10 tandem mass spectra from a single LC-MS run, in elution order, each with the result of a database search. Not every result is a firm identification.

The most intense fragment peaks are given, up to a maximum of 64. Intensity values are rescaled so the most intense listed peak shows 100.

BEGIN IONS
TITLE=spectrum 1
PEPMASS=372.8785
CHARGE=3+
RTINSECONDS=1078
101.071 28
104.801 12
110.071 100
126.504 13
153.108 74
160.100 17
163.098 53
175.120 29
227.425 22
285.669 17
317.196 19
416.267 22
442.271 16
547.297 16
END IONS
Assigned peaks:
y1 +R	175.120
y3 +AA	317.196
y4 +V	416.267
y5 +M	547.297
b1 +(itraq8)-H	442.271
b2++ +Q	285.669
Imm-Q	101.071
Imm-H	110.071
Sequence: (itraq8)-HQMVAAR
Match probability: 90%
Other possibilities: none
Theoretical neutral mass: 1115.6177 Da; Precursor mass error: -3.6 ppm; Explained intensity: 56%

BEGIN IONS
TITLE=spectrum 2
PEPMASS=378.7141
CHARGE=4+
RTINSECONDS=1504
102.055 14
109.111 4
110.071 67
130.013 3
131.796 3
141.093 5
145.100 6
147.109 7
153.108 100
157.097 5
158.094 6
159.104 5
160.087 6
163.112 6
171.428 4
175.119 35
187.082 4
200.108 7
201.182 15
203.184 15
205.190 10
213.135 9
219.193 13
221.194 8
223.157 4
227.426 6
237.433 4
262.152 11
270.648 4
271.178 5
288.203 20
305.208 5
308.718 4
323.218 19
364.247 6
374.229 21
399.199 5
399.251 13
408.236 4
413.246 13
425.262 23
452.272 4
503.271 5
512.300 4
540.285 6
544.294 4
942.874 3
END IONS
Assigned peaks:
y1 +R	175.119
y2 +L	288.203
y3 +H	425.262
y3++	213.135
y4 +D	540.285
y4++	270.648
b8++	544.294
y1-NH3	158.094
y2-NH3	271.178
y3-NH3	408.236
Imm-H	110.071
Sequence: (itraq8)-QPASRGADHLR
Match probability: 60%
Other possibilities: none

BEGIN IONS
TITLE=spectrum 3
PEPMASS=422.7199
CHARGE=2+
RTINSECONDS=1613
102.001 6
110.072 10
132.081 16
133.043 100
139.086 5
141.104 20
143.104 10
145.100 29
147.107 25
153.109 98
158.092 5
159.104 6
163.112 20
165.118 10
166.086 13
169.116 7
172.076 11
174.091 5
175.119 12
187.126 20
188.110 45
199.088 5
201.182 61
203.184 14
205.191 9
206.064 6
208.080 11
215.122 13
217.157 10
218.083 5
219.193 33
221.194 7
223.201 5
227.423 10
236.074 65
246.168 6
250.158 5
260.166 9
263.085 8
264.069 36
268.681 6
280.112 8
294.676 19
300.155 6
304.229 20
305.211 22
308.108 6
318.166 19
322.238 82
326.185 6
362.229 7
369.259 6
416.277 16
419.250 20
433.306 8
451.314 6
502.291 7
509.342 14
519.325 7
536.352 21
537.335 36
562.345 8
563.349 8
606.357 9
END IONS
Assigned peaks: none
Sequence: not identified

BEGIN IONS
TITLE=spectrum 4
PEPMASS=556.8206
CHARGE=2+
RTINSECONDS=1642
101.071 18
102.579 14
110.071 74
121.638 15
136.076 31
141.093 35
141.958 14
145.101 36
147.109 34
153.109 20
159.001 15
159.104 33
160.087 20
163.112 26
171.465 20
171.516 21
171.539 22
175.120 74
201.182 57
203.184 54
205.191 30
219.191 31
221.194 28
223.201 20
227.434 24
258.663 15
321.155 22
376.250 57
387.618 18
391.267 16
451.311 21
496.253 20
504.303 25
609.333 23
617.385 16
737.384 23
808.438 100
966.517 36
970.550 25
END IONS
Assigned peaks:
y1 +R	175.120
y4 +SAY	496.253
y5 +I	609.333
y6 +Q	737.384
b1 +(itraq8)-A	376.250
b2 +Q	504.303
b3 +I	617.385
y2-NH3	321.155
Imm-Q	101.071
Imm-Y	136.076
Sequence: (itraq8)-AQISAYR
Match probability: 40%
Other possibilities: none

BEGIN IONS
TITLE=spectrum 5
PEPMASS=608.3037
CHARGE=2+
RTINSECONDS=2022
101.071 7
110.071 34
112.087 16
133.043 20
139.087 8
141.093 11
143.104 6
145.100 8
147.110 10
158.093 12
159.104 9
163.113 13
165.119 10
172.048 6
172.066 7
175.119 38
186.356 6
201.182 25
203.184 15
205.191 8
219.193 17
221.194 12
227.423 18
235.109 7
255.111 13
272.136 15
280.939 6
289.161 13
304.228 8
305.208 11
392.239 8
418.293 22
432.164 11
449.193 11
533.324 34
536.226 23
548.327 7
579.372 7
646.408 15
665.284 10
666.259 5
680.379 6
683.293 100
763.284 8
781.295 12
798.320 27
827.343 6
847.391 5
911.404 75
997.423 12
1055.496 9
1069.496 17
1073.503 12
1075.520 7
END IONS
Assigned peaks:
y1 +R	175.119
y2 +N	289.161
y3 +C(cam)	449.193
y4 +S	536.226
y5 +F	683.293
y6 +D	798.320
b1 +(itraq8)-L	418.293
b2 +D	533.324
y1-NH3	158.093
y2-NH3	272.136
y3-NH3	432.164
y5-H2O	665.284
y6-NH3	781.295
internal-FS	235.109
Imm-R-NH3	112.087
Imm-C(cam)	133.043
Sequence: (itraq8)-LDFSC(cam)NR
Match probability: 95%
Other possibilities: none
Theoretical neutral mass: 1214.6021 Da; Precursor mass error: -7.6 ppm; Explained intensity: 44%

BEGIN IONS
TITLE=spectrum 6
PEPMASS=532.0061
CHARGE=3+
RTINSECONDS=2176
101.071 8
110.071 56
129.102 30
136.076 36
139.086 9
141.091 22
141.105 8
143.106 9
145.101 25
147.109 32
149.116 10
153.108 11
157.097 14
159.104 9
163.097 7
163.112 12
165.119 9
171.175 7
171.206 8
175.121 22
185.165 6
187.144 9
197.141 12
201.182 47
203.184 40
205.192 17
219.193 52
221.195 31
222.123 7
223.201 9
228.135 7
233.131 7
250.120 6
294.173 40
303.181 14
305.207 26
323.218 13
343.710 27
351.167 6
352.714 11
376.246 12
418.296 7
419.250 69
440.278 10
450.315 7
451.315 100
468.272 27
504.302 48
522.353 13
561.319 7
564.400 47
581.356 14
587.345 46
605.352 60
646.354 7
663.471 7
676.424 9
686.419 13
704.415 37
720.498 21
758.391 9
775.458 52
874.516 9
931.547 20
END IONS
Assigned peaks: none
Sequence: unknown

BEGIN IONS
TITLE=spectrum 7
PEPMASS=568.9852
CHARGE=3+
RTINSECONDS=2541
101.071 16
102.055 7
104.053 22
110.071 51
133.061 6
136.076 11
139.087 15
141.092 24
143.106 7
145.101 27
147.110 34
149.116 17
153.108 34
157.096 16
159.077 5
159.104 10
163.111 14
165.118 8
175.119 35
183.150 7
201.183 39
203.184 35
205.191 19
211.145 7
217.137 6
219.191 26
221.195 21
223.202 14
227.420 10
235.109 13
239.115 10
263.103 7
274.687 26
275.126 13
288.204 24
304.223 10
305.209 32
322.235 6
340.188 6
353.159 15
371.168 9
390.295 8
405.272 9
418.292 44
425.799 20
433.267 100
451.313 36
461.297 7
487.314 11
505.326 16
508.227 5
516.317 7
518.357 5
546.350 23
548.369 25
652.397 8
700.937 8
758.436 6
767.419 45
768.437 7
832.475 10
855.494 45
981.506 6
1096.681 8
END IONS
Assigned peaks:
y1 +K(itraq8)	451.313
y2 +P	548.369
y2++	274.687
b1 +(itraq8)-L	418.292
b2 +S	505.326
b3 +F	652.397
b4 +D	767.419
b2-H2O	487.314
b6-H2O	981.506
a1	390.295
Imm-M	104.053
cleaved tag	305.209
Sequence: (itraq8)-LSFDMTASPK(itraq8)
Match probability: 75%
Other possibilities: none

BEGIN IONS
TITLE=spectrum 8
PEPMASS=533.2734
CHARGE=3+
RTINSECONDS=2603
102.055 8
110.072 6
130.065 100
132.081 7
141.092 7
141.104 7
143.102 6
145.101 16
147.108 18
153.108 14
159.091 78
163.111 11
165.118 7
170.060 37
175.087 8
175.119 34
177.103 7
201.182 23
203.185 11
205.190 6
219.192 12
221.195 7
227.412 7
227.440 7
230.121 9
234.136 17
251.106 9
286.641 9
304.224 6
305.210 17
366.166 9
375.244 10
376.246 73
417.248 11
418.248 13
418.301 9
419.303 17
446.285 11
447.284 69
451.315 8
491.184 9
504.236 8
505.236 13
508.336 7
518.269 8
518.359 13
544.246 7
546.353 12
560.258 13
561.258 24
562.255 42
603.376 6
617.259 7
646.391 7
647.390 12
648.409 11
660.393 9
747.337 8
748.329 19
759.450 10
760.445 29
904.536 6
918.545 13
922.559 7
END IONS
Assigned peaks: none
Sequence: unidentified

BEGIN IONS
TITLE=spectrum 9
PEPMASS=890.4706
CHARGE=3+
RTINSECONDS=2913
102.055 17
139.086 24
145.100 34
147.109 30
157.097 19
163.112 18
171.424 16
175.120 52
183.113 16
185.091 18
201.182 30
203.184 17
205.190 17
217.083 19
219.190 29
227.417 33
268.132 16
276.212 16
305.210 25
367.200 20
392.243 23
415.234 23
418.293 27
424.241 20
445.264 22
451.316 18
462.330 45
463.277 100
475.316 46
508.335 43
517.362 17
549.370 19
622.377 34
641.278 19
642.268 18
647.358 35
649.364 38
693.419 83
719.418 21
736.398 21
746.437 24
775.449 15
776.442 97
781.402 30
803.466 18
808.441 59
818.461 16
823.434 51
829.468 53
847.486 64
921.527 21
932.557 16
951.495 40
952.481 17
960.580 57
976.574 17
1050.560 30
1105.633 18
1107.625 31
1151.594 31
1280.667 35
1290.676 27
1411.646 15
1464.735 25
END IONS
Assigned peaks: none
Sequence: not identified

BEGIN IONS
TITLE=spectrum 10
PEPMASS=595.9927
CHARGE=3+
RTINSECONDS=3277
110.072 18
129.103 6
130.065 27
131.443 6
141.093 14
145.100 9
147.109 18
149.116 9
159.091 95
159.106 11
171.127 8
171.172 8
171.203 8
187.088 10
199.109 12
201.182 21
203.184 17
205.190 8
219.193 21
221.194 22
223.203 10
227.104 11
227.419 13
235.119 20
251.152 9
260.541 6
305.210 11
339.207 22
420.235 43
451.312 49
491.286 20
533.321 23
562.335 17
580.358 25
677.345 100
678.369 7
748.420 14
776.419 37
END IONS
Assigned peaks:
y1 +K(itraq8)	451.312
y2 +E	580.358
y3++ +P	339.207
b1 +(itraq8)-W	491.286
b2 +A	562.335
b3 +D	677.345
b4 +V	776.419
a4	748.420
Imm-W	159.091
cleaved tag	305.210
Sequence: (itraq8)-WADVWFPEK(itraq8)
Match probability: 85%
Other possibilities: none
Theoretical neutral mass: 1784.9711 Da; Precursor mass error: -8.3 ppm; Explained intensity: 50%

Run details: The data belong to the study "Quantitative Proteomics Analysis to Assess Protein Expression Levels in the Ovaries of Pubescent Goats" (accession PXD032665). Organism of origin: Capra hircus. Proteins were cut into peptides with trypsin. The instrument was Q Exactive HF.